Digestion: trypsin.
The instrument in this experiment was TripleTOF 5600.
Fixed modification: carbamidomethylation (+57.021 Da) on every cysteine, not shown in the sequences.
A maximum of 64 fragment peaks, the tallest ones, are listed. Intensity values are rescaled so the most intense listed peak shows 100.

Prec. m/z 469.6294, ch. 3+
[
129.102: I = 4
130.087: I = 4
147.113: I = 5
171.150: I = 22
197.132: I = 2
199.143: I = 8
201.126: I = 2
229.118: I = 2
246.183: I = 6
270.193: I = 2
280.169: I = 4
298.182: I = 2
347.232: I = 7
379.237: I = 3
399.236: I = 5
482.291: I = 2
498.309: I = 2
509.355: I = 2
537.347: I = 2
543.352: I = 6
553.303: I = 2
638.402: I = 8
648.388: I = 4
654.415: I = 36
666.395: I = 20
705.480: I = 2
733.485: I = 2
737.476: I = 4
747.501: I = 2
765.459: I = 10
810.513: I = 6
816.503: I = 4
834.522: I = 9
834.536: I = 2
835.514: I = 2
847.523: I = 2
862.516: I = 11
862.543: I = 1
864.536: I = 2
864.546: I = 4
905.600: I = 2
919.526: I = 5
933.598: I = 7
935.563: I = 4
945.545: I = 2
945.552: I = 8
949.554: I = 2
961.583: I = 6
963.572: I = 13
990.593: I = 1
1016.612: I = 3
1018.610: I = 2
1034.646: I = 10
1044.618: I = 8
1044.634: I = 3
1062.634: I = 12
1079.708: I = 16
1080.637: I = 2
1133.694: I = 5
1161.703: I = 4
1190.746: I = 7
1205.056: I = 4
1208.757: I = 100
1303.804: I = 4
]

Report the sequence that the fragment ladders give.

A precursor at m/z 469.6294 with charge 3+ means a neutral mass of 1405.866 Da.

y series, reading in from the C-terminus, initial value water plus a proton (19.018):
y1 147.113: +128.095 = K
y2 246.183: +99.070 = V
y3 347.232: +101.049 = T
y5 543.352: +196.120 = a gap that fits P + V (order open)
y(n) 810.513: +267.161 = an open gap
y(n) 1079.708: +269.195 = a gap that fits L/I + R (order open)
y(n) 1208.757: +129.049 = E
Subtract the last y ion from the whole peptide (MH+): 198.12 = a gap that fits P + T (order open)

b ions read from the N-terminal end; the starting point is a proton (1.007):
b2 199.143: +198.136 = perhaps V + V
b(n) 864.536: +665.393 = an open gap
b(n) 961.583: +97.047 = P
b(n) 1161.703: +200.120 = a gap that fits L/I + S, or T + V (order open)
Whole peptide (MH+, less water) minus the last b ion: 227.16 = a gap that fits K + V (order open)

b 961.583 plus y 347.232 differs from the neutral mass plus two protons by 99.07 = V

Putting the steps together: {198.136}E{269.195}{267.161}PVTVK. This is not a full sequence.

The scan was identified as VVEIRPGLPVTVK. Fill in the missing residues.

The gap of 198.136 is VV, calculated 198.137.
The gap of 269.195 is IR, calculated 269.185.
The gap of 267.161 is PGL, calculated 267.158.
The peptide's calculated mass is 1405.866 Da.

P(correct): 99%
Identified fragments:
147.113	y(1)
246.183	y(2)
347.232	y(3)
543.352	y(5)
810.513	y(8)
1079.708	y(10)
1208.757	y(11)
654.415	y(12)^2+
199.143	b(2)
864.536	b(8)
961.583	b(9)
1161.703	b(11)
129.102	y(1)-H2O
130.087	y(1)-NH3
1190.746	y(11)-H2O
847.523	b(8)-NH3
171.150	a(2)
933.598	a(9)
201.126	internal VT
229.118	internal VE
270.193	internal IR
399.236	internal EIR
498.309	internal VEIR